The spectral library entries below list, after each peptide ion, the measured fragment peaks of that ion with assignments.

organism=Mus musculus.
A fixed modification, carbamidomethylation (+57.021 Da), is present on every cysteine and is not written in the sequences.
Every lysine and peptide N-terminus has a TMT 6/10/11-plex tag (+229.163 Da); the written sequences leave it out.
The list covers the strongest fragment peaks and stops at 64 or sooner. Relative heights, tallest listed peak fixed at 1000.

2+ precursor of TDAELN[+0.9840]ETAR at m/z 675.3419
519.262/1000
476.247/798 (y4)
646.326/742 (b4)
422.708/719
874.438/673 (b6)
175.120/628 (y1)
230.171/613 (cleaved tag)
1195.560/526
446.245/508 (b2)
904.439/467 (y8)
1194.561/457
801.367/404
422.207/366
233.114/281
800.364/271
872.405/269
496.272/260
158.093/256 (y1-NH3)
517.282/255 (b3)
759.410/243 (b5)
187.108/242
347.204/236 (y3)
1001.446/223
325.151/222
732.347/221
491.267/219
501.252/215
731.343/198
1003.482/194 (b7)
118.087/182
432.231/178
436.706/178
844.409/168
345.197/153
282.109/151
704.357/150 (y6)
1019.465/134 (y9)
173.093/127
229.130/126 (y2-NH3)
173.150/125
973.453/124
303.224/123 (a1)
331.219/123 (b1)
246.156/121 (y2)
245.077/120
666.376/120
1177.533/115
871.399/114
1116.470/114
618.332/113 (a4)
186.153/110
316.114/108 (DAE internal)
359.213/107
1120.518/103
609.357/98
458.236/97 (y4-H2O)
591.277/97 (y5)
213.088/96
198.077/92
217.082/92
843.404/90
436.204/84
201.087/84
413.703/82
How sure: 99%

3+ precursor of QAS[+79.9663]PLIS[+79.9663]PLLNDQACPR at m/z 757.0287
498.288/1000 (b3-H3PO4)
284.177/645
230.171/629 (cleaved tag)
860.370/596 (y7)
631.300/546 (y5)
708.426/499 (b5-H3PO4)
973.454/473 (y8)
252.171/421
280.166/389
480.299/303
167.082/295
680.431/291
595.342/289 (b4-H3PO4)
358.229/283 (b1)
806.403/281 (b5)
272.172/272 (y2)
136.076/269
255.146/247 (y2-NH3)
195.077/241
340.719/239
226.119/237
376.277/229
183.150/223 (PL-CO internal)
746.326/212 (y6)
521.330/205
110.072/198
890.532/193
715.432/183
120.081/175
544.331/175
778.408/170 (a5)
298.174/167
620.399/164
503.241/161 (y4)
1086.538/150 (y9)
386.261/142
429.267/139 (b2)
248.181/128
1017.509/127
726.436/123
494.296/122
843.343/120 (y7-NH3)
1183.592/118 (y10)
782.421/117
432.204/115 (y3)
115.087/112
781.419/110
211.145/108 (PL internal)
529.287/99
520.331/99
415.177/97 (y3-NH3)
175.120/97 (y1)
378.144/95 (S[+79.9663]PL internal)
793.515/90
330.233/88 (a1)
429.174/88 (NDQA internal)
466.774/86
591.368/86
516.299/83
643.399/82
365.255/82
235.145/79
956.431/77 (y16++)
358.136/77 (NDQ internal)
How sure: 99%

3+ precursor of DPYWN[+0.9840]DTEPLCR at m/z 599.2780
545.287/1000 (y4)
159.092/830 (immonium W)
605.314/801 (b3)
345.198/646 (b1)
577.319/520 (a3)
442.251/365 (b2)
136.076/258 (immonium Y)
230.171/227 (cleaved tag)
473.329/224
175.119/192 (y1)
318.123/185 (y2-NH3)
775.378/172 (y6)
528.261/166 (y4-NH3)
448.234/156 (y3)
335.150/149 (y2)
674.331/141 (y5)
183.150/140 (PL-CO internal)
1021.450/117 (b6)
187.087/116
120.081/108
763.399/106 (a4)
285.087/106
890.406/99 (y7)
1005.432/97 (y8)
110.072/94
906.422/92 (b5)
211.145/88 (PL internal)
273.147/87 (y4++)
376.277/87
777.364/79
791.394/78 (b4)
170.061/72
273.213/70
199.072/66
314.099/64
400.115/60
371.175/58 (PLC internal)
132.081/57
133.044/51 (immonium C(cam))
604.310/51
656.320/49 (y5-H2O)
691.368/47
431.208/45 (y3-NH3)
203.103/44
302.114/44 (WN[+0.9840] internal)
398.261/43
173.150/42
158.093/40 (y1-NH3)
213.087/38
185.093/37
231.062/37 (N[+0.9840]D internal)
987.423/35 (y8-H2O)
185.056/35
275.118/35
249.099/35
454.278/34
1042.695/34
233.129/33
274.123/33 (LC internal)
872.394/33 (y7-H2O)
248.182/32
1104.486/31 (b7-H2O)
576.319/30
203.067/30 (N[+0.9840]D-CO internal)
How sure: 99%

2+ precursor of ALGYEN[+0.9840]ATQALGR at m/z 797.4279
230.171/1000 (cleaved tag)
716.407/820 (y7)
301.208/736 (b1)
878.448/607 (b6)
1439.731/573
273.213/474 (a1)
1438.731/372
175.120/345 (y1)
471.314/342 (b3)
634.378/318 (b4)
414.292/252 (b2)
1180.562/242 (y11)
763.421/241 (b5)
949.485/237 (b7)
1293.645/188 (y12)
186.153/168
831.435/163 (y8)
158.093/160 (y1-NH3)
301.151/159 (ATQ internal)
1421.708/146
606.383/142 (a4)
1050.533/135 (b8)
215.115/134 (y2-NH3)
416.262/127 (y4)
136.076/124 (immonium Y)
1032.523/119 (b8-H2O)
386.297/116 (a2)
1364.685/109
173.150/102
232.141/100 (y2)
328.199/100 (y3-NH3)
230.114/93 (TQ internal)
372.189/86 (ATQA internal)
112.087/74 (immonium R-NH3)
172.109/73 (QA-CO internal)
245.077/72 (EN[+0.9840] internal)
1123.540/70 (y10)
544.322/70 (y5)
270.109/66
1178.595/66 (b9)
960.478/64 (y9)
645.371/62 (y6)
345.225/61 (y3)
672.381/58
578.249/58
200.104/55 (QA internal)
735.427/51 (a5)
698.402/49 (y7-H2O)
465.163/49 (GYEN[+0.9840] internal)
221.093/47 (GY internal)
155.082/47
1249.628/47 (b10)
193.098/45 (GY-CO internal)
116.071/44
408.141/43 (YEN[+0.9840] internal)
399.236/43 (y4-NH3)
283.141/42 (ATQ-H2O internal)
382.213/39
1395.703/39
525.279/39
381.142/37
157.134/37
1437.725/36
1006.509/36
How sure: 99%

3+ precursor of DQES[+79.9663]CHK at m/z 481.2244
376.277/1000 (y1)
230.171/833 (cleaved tag)
110.072/576 (immonium H)
345.198/344 (b1)
513.336/291 (y2)
473.257/271 (b2)
257.172/245 (y2++)
803.358/236
173.129/165
248.181/121
448.566/105 (precursor-H3PO4+++)
831.353/104 (b5-H3PO4)
805.464/103
344.678/98
445.262/93 (a2)
362.225/91
804.453/90
619.327/90
671.322/84 (b4-H3PO4)
807.451/83
602.298/81 (b3)
803.450/75
156.077/70
491.735/65
273.213/65
574.305/65 (a3)
740.344/62
386.261/60
327.159/59
186.154/58
173.150/56
336.164/56
493.715/55
505.320/52
560.363/51
620.854/50
463.309/50
175.120/48
688.349/48
335.673/46
133.044/45 (immonium C(cam))
802.453/45
402.182/44
617.291/43
198.088/42
616.389/41
595.286/40
1086.581/40
136.076/40
470.712/39
229.167/38
313.244/37
375.273/37
615.388/35
327.131/34
592.351/33
249.160/33
475.346/32
491.244/32
313.162/31
330.271/31
249.099/31
490.320/31
187.072/31
How sure: 99%

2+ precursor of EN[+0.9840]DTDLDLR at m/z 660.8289
288.204/1000 (y2)
230.171/564 (cleaved tag)
805.344/344 (b5)
175.120/300 (y1)
1033.455/234 (b7)
589.268/201 (b3)
644.383/172
136.076/171
376.276/169
110.072/139
329.239/123
271.177/121 (y2-NH3)
474.241/106 (b2)
226.119/101
359.214/101 (b1)
115.087/100
201.124/92 (DL-CO internal)
1166.534/91
200.140/91
587.337/86
158.093/84 (y1-NH3)
447.314/83
116.071/82
543.372/82
516.315/82 (y4)
248.181/81
331.219/77 (a1)
458.282/74
518.351/70
120.081/68
1165.535/68
732.391/66 (y6)
301.244/65
442.324/60
156.114/60
217.083/58 (DT internal)
614.409/57
702.437/57
728.454/57
783.459/55
605.383/55
183.113/54
784.442/53
847.417/53 (y7)
358.230/50
229.119/46 (DL internal)
185.093/46
244.093/46
173.150/45
245.077/44
428.308/43
572.362/42
186.153/42
167.082/40
133.061/40
243.109/40
227.067/39
918.428/39 (b6)
929.529/38
198.124/37
236.103/36
459.277/36
254.114/36
555.335/36
How sure: 99%